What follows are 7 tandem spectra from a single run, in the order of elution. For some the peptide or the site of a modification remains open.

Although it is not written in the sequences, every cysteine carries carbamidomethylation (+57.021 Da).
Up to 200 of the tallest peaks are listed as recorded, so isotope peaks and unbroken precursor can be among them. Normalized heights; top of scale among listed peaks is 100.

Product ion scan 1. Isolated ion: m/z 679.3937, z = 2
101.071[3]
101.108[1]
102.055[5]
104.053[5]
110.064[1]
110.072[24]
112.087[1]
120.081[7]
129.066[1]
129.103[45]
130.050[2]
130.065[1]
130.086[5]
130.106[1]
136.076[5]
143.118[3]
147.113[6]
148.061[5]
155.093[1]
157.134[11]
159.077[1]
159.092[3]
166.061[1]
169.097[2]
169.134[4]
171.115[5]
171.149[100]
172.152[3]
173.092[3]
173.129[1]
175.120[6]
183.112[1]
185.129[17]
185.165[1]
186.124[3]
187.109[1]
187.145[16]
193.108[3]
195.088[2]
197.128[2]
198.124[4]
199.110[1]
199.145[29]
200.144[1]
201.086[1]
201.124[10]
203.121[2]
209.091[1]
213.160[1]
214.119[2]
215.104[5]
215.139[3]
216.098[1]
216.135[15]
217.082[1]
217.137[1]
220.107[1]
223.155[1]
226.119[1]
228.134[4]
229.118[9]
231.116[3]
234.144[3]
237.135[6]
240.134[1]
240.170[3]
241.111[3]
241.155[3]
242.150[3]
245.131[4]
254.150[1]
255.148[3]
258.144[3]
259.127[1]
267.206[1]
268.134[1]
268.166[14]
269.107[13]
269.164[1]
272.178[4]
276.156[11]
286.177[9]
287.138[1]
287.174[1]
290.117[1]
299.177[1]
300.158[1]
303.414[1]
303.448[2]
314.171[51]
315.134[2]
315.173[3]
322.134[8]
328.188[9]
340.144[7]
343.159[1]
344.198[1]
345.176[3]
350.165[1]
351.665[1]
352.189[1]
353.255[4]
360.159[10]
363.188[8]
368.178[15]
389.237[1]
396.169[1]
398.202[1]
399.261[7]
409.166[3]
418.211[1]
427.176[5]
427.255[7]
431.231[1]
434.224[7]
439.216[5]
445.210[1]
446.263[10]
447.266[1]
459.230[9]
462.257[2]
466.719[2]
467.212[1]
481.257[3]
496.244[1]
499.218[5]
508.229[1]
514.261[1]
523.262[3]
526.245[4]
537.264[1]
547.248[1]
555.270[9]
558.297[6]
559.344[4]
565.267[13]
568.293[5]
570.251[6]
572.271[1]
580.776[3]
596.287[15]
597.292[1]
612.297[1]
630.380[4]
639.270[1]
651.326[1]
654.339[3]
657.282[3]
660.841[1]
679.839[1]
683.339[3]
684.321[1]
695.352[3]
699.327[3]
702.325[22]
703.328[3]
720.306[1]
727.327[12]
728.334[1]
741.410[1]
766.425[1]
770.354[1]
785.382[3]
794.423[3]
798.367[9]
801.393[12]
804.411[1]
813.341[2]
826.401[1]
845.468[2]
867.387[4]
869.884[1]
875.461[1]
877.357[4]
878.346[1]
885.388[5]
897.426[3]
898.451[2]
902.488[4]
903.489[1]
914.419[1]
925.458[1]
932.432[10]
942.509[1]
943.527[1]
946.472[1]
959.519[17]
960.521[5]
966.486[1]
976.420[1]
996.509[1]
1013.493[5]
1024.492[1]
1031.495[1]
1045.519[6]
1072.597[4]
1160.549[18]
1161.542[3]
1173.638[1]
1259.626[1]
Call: LATLGGSQALGLEK 90%
Modifications: none; Precursor error: +8.5 ppm; Backbone bonds with an ion: 11 of 13; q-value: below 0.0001; Residues the ladder does not order: L1-A2, S7-Q8
Assigned peaks: 101.071 = imm Q, 101.108 = imm K, 102.055 = imm E, 129.103 = y1-H2O, 130.086 = y1-NH3, 147.113 = y1, 157.134 = a2, 185.129 = b2, 258.144 = y2-H2O, 259.127 = y2-NH3, 268.166 = b3-H2O, 276.156 = y2, 286.177 = b3, 389.237 = y3, 399.261 = b4, 446.263 = y4, 447.266 = y4 isotope, 559.344 = y5, 630.380 = y6, 741.410 = y7-NH3, 845.468 = y8, 902.488 = y9, 903.489 = y9 isotope, 959.519 = y10, 960.521 = y10 isotope, 1072.597 = y11, 1173.638 = y12

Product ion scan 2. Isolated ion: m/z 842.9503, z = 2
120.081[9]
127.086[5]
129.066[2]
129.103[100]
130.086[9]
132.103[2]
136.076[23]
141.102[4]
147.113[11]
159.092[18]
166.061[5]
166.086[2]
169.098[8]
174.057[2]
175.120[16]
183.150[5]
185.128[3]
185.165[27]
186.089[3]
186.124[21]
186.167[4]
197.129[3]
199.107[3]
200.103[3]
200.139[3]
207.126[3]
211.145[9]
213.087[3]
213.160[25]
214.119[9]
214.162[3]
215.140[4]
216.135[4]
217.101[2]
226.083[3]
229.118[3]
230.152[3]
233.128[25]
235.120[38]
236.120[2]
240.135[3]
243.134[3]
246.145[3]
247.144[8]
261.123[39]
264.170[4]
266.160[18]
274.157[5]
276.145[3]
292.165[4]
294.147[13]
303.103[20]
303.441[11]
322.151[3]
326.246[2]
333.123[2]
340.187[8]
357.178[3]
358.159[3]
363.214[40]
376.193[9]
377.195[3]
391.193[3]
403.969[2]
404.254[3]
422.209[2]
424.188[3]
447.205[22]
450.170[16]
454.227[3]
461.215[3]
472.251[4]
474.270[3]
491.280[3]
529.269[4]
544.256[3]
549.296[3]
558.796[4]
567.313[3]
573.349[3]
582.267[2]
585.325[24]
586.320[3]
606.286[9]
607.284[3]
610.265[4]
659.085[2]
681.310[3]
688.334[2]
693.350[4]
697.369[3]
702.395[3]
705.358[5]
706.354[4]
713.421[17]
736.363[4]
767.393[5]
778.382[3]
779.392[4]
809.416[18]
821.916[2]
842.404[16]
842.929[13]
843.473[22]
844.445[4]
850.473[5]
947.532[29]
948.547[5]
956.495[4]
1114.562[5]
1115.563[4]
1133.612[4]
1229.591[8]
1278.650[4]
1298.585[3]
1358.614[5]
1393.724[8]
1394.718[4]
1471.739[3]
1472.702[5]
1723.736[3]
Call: KYPYWPHKPIENL 99%
Modifications: none; Precursor error: +5.2 ppm; Backbone bonds with an ion: 8 of 12; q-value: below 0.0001; Residues the ladder does not order: K1-Y2, P3-Y4, P9-E11
Assigned peaks: 132.103 = y1, 136.076 = imm Y, 159.092 = imm W, 229.118 = y2-NH3, 246.145 = y2, 264.170 = a2, 274.157 = b2-H2O, 292.165 = b2, 357.178 = y3-H2O, 358.159 = y3-NH3, 474.270 = y8++, 558.796 = y9-NH3++, 567.313 = y9++, 585.325 = y5, 697.369 = y11++, 713.421 = y6, 850.473 = y7, 947.532 = y8, 1133.612 = y9, 1393.724 = y11, 1394.718 = y11 isotope

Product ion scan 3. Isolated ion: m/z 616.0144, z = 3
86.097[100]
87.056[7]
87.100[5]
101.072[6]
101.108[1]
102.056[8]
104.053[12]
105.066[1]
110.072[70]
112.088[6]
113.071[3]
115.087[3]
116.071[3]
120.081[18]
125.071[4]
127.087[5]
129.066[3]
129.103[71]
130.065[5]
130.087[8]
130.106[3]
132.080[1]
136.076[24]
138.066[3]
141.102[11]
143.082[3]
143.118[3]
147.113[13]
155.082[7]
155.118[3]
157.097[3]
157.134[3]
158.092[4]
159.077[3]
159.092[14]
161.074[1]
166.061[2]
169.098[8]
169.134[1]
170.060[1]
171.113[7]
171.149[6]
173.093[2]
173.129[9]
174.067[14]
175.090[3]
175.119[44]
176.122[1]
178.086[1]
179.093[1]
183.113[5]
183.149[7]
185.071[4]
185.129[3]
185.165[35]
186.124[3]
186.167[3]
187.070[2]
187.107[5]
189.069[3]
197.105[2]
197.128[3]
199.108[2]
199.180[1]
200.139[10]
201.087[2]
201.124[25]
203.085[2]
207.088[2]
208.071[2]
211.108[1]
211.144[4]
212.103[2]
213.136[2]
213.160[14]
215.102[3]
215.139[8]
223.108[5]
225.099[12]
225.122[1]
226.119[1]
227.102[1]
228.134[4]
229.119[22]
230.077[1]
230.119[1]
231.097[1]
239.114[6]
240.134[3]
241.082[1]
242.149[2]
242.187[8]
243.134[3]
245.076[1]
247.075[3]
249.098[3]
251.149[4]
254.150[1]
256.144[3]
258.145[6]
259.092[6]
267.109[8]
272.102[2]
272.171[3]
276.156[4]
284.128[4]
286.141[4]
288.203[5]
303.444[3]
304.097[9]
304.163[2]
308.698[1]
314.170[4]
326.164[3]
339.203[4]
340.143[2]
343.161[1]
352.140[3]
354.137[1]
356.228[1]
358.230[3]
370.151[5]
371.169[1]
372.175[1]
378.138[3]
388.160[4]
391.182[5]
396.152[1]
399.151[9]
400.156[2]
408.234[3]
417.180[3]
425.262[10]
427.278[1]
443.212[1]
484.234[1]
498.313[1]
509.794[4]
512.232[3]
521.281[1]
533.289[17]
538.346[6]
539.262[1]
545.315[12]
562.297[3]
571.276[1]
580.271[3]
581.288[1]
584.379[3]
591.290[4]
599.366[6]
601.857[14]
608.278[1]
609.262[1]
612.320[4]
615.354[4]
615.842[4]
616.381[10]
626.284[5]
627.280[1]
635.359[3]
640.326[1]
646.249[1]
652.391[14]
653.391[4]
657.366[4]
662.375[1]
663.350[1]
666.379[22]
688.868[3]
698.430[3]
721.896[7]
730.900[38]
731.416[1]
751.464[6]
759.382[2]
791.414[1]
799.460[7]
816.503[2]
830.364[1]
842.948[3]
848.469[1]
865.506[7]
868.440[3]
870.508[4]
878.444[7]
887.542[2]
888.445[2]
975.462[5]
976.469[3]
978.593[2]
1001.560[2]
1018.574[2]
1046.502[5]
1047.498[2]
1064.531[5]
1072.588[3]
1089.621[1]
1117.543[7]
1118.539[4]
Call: VELKPGEDLNVNIHLR 99%
Modifications: none; Precursor error: +5.7 ppm; Backbone bonds with an ion: 10 of 15; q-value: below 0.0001; Residues the ladder does not order: V1-E2, L3-K4, P5-D8
Assigned peaks: 86.097 = imm L/I, 87.056 = imm N, 87.100 = imm L/I isotope, 101.108 = imm K, 102.056 = imm E, 110.072 = imm H, 112.088 = imm R-NH3, 158.092 = y1-NH3, 175.119 = y1, 176.122 = y1 isotope, 201.124 = a2, 211.108 = b2-H2O, 213.136 = y3++, 229.119 = b2, 288.203 = y2, 343.161 = int. DLN, 399.151 = int. PGED, 400.156 = int. PGED isotope, 408.234 = y3-NH3, 425.262 = y3, 512.232 = int. PGEDL, 538.346 = y4, 635.359 = y5-NH3, 652.391 = y5, 653.391 = y5 isotope, 688.868 = y12++, 751.464 = y6, 848.469 = y7-NH3, 865.506 = y7, 868.440 = b8, 978.593 = y8
Probable co-eluting peptide: IVIGMDVAASEFHRDGK, 3+, precursor 615.65. Ions: 147.113 = y1, 213.160 = b2, 612.320 = y5, 975.462 = y8, 1046.502 = y9, 1117.543 = y10

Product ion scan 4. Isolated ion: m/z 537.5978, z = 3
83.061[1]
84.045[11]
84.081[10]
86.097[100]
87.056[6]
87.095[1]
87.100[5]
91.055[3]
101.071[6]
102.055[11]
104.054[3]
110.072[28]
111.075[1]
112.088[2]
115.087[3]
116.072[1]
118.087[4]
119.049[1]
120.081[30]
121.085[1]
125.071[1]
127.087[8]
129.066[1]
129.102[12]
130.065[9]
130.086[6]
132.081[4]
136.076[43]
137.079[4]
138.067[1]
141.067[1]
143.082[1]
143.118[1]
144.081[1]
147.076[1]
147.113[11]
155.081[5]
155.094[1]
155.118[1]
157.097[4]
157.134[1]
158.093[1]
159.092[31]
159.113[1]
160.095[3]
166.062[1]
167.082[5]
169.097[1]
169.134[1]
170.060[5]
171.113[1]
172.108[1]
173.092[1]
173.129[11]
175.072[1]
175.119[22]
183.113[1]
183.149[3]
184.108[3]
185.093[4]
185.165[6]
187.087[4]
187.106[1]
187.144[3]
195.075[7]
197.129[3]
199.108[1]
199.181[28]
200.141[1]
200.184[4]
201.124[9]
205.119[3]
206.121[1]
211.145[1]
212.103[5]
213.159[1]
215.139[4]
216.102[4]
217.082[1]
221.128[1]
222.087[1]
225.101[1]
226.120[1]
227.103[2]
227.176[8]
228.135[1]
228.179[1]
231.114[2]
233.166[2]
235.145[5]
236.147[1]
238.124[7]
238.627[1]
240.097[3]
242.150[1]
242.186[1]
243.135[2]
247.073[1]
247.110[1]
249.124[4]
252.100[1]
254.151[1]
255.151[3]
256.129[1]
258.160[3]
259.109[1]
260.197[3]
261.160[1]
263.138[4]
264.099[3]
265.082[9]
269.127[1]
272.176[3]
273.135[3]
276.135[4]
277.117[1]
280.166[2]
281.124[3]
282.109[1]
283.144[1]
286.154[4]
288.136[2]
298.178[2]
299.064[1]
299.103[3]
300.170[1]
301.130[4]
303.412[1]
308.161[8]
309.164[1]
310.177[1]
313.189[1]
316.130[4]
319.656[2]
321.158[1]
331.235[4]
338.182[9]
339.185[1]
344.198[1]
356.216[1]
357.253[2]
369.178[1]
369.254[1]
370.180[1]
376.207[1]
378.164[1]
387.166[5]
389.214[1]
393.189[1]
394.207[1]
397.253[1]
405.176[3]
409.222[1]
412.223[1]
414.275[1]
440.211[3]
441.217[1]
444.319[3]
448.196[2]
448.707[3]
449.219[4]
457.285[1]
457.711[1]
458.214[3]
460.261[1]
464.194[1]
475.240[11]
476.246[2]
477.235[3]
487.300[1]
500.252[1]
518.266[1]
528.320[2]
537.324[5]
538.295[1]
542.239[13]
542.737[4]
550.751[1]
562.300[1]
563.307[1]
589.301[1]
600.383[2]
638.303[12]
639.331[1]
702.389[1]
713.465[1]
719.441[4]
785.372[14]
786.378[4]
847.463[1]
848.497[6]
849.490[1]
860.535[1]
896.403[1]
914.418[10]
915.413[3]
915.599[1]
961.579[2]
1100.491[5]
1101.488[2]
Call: NPSLVWEFYHYR 99%
Modifications: none; Precursor error: +2.4 ppm; Backbone bonds with an ion: 9 of 11; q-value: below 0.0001; Residues the ladder does not order: N1-P2, S3-L4
Assigned peaks: 84.045 = imm E-H2O, 86.097 = imm L/I, 87.056 = a1, 87.100 = imm L/I isotope, 102.055 = imm E, 110.072 = imm H, 111.075 = imm H isotope, 112.088 = imm R-NH3, 120.081 = imm F, 121.085 = imm F isotope, 136.076 = imm Y, 137.079 = imm Y isotope, 157.097 = int. PS-CO, 158.093 = y1-NH3, 159.092 = imm W, 160.095 = imm W isotope, 167.082 = int. PS-H2O, 173.129 = int. SL-CO, 175.119 = y1, 183.113 = int. SL-H2O, 184.108 = a2, 185.093 = int. PS, 185.165 = int. LV-CO, 195.075 = b2-NH3, 201.124 = int. SL, 212.103 = b2, 213.159 = int. LV, 238.124 = y3++, 238.627 = y3++ isotope, 249.124 = int. EF-CO, 258.160 = int. VW-CO, 259.109 = int. EF-H2O, 273.135 = int. YH-CO, 277.117 = int. EF, 280.166 = int. PSL-H2O, 281.124 = b3-H2O, 282.109 = b3-NH3, 286.154 = int. VW, 288.136 = int. WE-CO, 298.178 = int. PSL, 301.130 = int. YH, 316.130 = int. WE, 319.656 = y4++, 321.158 = y2-NH3, 338.182 = y2, 339.185 = y2 isotope, 393.189 = y5++, 394.207 = b4-H2O, 412.223 = b4, 448.196 = int. FYH, 448.707 = y6-H2O++, 457.711 = y6++, 458.214 = y3-NH3, 464.194 = int. YHY, 475.240 = y3, 476.246 = y3 isotope, 542.239 = y7-NH3++, 542.737 = y7-NH3++ isotope, 550.751 = y7++, 638.303 = y4, 785.372 = y5, 786.378 = y5 isotope, 896.403 = y6-H2O, 914.418 = y6, 1100.491 = y7, 1101.488 = y7 isotope

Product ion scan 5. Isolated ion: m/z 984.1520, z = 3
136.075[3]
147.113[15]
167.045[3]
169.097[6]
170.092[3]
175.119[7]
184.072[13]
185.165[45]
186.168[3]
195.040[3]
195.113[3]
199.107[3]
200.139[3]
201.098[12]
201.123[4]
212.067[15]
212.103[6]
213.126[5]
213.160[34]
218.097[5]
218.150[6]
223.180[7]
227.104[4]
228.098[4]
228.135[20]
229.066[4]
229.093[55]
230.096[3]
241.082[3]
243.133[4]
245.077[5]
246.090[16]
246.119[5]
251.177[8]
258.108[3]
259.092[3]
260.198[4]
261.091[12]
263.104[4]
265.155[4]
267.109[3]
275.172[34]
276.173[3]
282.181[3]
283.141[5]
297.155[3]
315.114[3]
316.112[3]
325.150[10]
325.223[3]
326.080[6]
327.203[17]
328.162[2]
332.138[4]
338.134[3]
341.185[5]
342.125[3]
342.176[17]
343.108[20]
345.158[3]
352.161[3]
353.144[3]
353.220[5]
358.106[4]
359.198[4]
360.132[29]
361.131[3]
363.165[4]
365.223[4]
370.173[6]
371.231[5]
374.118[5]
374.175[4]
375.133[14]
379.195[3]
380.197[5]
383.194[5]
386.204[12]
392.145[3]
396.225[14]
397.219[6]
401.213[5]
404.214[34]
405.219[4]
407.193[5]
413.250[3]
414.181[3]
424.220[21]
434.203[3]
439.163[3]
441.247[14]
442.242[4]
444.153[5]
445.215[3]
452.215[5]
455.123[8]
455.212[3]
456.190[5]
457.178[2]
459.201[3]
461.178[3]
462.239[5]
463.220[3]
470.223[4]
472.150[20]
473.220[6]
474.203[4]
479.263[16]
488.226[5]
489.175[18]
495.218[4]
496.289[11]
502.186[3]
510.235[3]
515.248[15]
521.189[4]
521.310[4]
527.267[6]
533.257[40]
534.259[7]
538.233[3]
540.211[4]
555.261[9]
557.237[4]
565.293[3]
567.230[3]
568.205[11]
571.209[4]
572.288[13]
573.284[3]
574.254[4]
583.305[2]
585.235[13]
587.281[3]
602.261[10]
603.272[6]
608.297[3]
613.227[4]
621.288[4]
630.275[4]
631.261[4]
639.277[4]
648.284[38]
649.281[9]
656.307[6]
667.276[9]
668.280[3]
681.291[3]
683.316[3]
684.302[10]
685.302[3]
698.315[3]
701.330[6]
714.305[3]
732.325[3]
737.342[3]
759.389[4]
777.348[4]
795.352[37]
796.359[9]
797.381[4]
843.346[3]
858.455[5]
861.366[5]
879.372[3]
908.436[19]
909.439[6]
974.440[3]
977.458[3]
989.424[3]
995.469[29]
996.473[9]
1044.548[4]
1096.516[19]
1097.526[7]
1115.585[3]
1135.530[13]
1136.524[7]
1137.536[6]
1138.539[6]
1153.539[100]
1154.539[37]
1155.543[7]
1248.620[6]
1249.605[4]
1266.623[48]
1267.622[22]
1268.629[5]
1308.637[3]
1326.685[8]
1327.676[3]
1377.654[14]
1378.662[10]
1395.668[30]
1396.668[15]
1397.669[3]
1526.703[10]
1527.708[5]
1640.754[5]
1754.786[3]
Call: VAPPNADLEQGFQEGAPNASVVMQVPER 75%
Assigned peaks: 175.119 = y1, 365.223 = b4, 380.197 = y6++, 401.213 = y3, 462.239 = b5-NH3, 479.263 = b5, 759.389 = y6, 858.455 = y7, 1044.548 = y9, 1115.585 = y10, 1326.685 = y12

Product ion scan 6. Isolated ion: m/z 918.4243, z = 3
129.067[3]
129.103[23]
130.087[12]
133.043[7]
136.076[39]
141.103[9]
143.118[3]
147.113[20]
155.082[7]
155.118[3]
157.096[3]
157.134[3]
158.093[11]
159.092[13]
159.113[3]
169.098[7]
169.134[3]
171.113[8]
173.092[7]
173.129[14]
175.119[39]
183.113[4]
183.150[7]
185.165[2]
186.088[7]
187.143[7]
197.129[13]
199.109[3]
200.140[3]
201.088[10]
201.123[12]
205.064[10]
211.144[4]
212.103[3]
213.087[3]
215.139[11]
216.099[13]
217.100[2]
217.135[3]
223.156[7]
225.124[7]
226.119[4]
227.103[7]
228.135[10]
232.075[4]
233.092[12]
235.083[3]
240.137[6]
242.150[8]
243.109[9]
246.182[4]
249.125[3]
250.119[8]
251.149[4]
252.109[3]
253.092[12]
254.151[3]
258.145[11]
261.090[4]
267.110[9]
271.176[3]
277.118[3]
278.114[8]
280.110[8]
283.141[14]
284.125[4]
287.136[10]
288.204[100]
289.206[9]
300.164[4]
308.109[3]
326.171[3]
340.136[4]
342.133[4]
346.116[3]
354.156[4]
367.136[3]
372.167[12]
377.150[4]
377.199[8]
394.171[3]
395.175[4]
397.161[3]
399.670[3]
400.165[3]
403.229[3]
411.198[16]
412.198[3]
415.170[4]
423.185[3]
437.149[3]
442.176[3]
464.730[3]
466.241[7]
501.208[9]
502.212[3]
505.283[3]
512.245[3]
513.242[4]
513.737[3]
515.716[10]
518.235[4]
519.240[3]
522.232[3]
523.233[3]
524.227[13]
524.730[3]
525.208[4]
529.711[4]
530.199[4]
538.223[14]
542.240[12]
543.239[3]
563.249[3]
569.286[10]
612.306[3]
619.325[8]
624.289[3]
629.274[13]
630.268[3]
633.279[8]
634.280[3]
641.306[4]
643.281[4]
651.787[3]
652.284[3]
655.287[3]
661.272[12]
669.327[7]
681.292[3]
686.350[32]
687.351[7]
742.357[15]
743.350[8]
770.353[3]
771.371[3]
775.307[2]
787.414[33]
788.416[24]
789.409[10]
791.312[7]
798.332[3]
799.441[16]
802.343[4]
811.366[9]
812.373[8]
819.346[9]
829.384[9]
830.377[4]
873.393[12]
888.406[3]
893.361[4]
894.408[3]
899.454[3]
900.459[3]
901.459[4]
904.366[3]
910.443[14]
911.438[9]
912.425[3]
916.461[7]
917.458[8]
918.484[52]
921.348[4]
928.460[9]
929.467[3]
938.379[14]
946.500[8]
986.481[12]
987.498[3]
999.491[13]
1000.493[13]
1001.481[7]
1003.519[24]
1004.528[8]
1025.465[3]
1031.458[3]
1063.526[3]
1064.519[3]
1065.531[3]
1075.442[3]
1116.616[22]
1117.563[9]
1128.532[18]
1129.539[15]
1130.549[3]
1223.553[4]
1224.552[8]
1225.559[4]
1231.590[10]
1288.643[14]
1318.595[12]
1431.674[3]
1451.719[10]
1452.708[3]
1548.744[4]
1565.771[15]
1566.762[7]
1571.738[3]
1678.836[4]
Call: YNHDFNFHINYGDLGFLGPEDLR 99%
Modifications: none; Precursor error: -5.8 ppm; Backbone bonds with an ion: 17 of 22; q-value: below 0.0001; Residues the ladder does not order: Y1-N2, F5-N6, G12-D13, G18-E20
Assigned peaks: 136.076 = imm Y, 158.093 = y1-NH3, 175.119 = y1, 250.119 = a2, 261.090 = b2-NH3, 271.176 = y2-NH3, 278.114 = b2, 284.125 = int. GPE, 288.204 = y2, 289.206 = y2 isotope, 342.133 = int. PED, 367.136 = int. NHD, 397.161 = b3-H2O, 400.165 = int. HDF, 403.229 = y3, 415.170 = b3, 529.711 = b8-NH3++, 530.199 = b4, 538.223 = b8++, 612.306 = y5-NH3, 643.281 = b10-NH3++, 651.787 = b10++, 652.284 = b10++ isotope, 669.327 = y6-NH3, 686.350 = y6, 687.351 = y6 isotope, 791.312 = b6, 799.441 = y7, 819.346 = b13++, 899.454 = y16-H2O++, 912.425 = prec-H2O+++, 921.348 = b7-NH3, 938.379 = b7, 946.500 = y8, 986.481 = y9-NH3, 1003.519 = y9, 1004.528 = y9 isotope, 1025.465 = b17-H2O++, 1075.442 = b8, 1116.616 = y10, 1224.552 = b21-H2O++, 1288.643 = y12, 1451.719 = y13, 1548.744 = y14-NH3, 1565.771 = y14, 1566.762 = y14 isotope, 1678.836 = y15
Probable co-eluting peptide: AYHEQLSVAEITNACFEPANQMVK, 3+, precursor 917.43. Ions: 147.113 = y1, 246.182 = y2, 372.167 = b3, 501.208 = b4, 505.283 = y4, 619.325 = y5, 742.357 = b6, 787.414 = y7, 829.384 = b7, 916.461 = y8, 928.460 = b8, 999.491 = b9, 1063.526 = y9, 1128.532 = b10, 1223.553 = y10

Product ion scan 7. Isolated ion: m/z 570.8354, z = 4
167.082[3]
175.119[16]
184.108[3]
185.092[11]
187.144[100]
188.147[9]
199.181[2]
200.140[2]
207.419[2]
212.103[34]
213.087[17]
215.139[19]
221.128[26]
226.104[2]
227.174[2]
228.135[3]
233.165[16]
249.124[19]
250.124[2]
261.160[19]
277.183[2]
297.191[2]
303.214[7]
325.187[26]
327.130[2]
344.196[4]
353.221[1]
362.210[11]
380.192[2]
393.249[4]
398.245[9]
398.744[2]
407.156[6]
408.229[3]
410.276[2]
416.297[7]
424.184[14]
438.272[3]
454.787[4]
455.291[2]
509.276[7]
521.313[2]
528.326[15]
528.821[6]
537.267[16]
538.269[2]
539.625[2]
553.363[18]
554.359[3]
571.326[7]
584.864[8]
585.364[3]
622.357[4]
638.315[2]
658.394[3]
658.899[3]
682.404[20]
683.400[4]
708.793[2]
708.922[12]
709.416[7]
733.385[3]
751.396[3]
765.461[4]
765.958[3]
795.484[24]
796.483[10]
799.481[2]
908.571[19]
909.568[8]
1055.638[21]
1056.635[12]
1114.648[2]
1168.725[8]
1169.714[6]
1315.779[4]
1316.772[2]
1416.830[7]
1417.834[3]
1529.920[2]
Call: TLPDPNLITFLFLLEHLKR 99%
Modifications: none; Precursor error: +3.6 ppm; Backbone bonds with an ion: 14 of 18; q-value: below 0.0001; Residues the ladder does not order: T1-L2, P3-N6
Assigned peaks: 175.119 = y1, 184.108 = int. PN-CO, 185.092 = int. PD-CO, 187.144 = a2, 188.147 = a2 isotope, 199.181 = int. LI-CO, 200.140 = y3-NH3++, 212.103 = int. PN, 213.087 = int. PD, 215.139 = b2, 221.128 = int. TF-CO, 227.174 = int. LI, 228.135 = y5+++, 233.165 = int. FL-CO, 249.124 = int. TF, 250.124 = int. TF isotope, 261.160 = int. FL, 277.183 = y4++, 303.214 = y2, 325.187 = int. PNL, 327.130 = int. DPN, 344.196 = int. ITF-H2O, 362.210 = int. ITF, 380.192 = int. LEH, 398.245 = y6++, 398.744 = y6++ isotope, 408.229 = int. FLF, 416.297 = y3, 424.184 = int. PDPN, 438.272 = int. PNLI, 454.787 = y7++, 455.291 = y7++ isotope, 509.276 = int. TFLF, 521.313 = int. FLFL, 528.326 = y8++, 537.267 = int. PDPNL, 538.269 = int. PDPNL isotope, 553.363 = y4, 584.864 = y9++, 585.364 = y9++ isotope, 638.315 = b6, 658.394 = y10++, 658.899 = y10++ isotope, 682.404 = y5, 708.922 = y11++, 733.385 = b7-H2O, 751.396 = b7, 765.461 = y12++, 765.958 = y12++ isotope, 795.484 = y6, 796.483 = y6 isotope, 908.571 = y7, 909.568 = y7 isotope, 1055.638 = y8, 1056.635 = y8 isotope, 1168.725 = y9, 1315.779 = y10, 1316.772 = y10 isotope, 1416.830 = y11, 1417.834 = y11 isotope, 1529.920 = y12

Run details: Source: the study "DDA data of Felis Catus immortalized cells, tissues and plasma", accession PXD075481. Species: Felis catus. Sample details: material: brain tissue; health: healthy. Enzyme: trypsin. Instrument used: Q Exactive HF. Fragmentation used: HCD.